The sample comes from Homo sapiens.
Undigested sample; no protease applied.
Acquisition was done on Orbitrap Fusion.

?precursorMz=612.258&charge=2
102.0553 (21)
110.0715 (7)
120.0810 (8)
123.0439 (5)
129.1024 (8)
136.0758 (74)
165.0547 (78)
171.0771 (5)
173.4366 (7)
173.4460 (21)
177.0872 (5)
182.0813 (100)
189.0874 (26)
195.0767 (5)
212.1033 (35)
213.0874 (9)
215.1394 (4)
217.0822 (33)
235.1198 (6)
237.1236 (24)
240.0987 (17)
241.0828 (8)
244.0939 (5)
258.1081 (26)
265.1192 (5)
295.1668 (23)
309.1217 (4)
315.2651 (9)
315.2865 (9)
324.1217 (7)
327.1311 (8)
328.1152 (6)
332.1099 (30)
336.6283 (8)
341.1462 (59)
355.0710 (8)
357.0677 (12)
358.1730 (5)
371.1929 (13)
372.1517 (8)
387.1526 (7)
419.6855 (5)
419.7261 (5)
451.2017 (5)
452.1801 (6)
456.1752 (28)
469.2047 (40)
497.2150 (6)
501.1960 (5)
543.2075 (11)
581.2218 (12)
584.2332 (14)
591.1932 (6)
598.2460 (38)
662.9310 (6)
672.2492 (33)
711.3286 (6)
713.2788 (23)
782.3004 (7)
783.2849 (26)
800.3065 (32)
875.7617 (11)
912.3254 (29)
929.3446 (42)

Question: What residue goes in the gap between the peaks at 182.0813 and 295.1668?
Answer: Difference 113.0855, in line with leucine or isoleucine (L/I) (residue mass 113.0841).

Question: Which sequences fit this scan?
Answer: SEDPNEQELY (0.99)

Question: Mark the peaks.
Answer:
ion	m/z
imm(E)	102.0553
imm(Y)	136.0758
y1	182.0813
a2	189.0874
internal-PN	212.1033
internal-DP	213.0874
b2	217.0822
internal-EQ-H2O	240.0987
internal-NE	244.0939
internal-EQ	258.1081
y2	295.1668
internal-DPN	327.1311
b3	332.1099
internal-PNE	341.1462
internal-QEL	371.1929
internal-NEQ	372.1517
internal-EQE	387.1526
internal-EDPN	456.1752
internal-PNEQ	469.2047
internal-NEQE	501.1960
b5	543.2075
internal-PNEQE	598.2460
b6	672.2492
internal-PNEQEL	711.3286
b7-H2O	782.3004
b7-NH3	783.2849
b7	800.3065
b8-NH3	912.3254
b8	929.3446

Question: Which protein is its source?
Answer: TBC1 domain family member 9 (TBC1D9, Q6ZT07), residues 1041 to 1050.

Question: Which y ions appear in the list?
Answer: y1 and y2.

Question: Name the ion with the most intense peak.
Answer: The ion observed at m/z 182.0813 is y1. It represents the last residue (Y), charge 1+.

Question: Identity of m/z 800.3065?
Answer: Assignment for m/z 800.3065: b7, i.e. the first 7 residues (SEDPNEQ), charge 1+.